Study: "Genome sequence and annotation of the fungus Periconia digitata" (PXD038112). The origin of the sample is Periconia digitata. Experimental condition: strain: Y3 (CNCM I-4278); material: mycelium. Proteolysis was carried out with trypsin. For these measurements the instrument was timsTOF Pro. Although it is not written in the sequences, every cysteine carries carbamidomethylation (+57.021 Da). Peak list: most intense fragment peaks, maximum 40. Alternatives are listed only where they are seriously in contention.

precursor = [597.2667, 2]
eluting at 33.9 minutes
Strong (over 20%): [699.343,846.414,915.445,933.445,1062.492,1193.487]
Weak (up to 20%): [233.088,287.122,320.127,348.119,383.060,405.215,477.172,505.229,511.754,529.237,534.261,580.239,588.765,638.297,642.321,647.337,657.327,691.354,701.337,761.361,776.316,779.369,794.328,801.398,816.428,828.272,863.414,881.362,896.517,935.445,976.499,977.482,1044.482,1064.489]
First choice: MESFGLEIMH, secure, 99%
Precursor error: -5.7 ppm; Intensity explained: 67%; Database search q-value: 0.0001; Protein match: J domain-containing protein (PDIGIT_LOCUS9133, A0A9W4UKR7); Protein's organism: Periconia digitata; Neutral mass: 1192.519 Da; Specificity: one end was not made by the enzyme; Order not fixed by the main ion series: M9-H10
Assignments: y8 (933.445); y6 (699.343); y7 (846.414); y9 (1062.492); y8-H2O (915.445); y4 (529.237); y9-H2O (1044.482); precursor-NH3++ (588.765); b3 (348.119); y2 (287.122); b7 (794.328); a3 (320.127); b7-H2O (776.316); b4-H2O (477.172); y5 (642.321)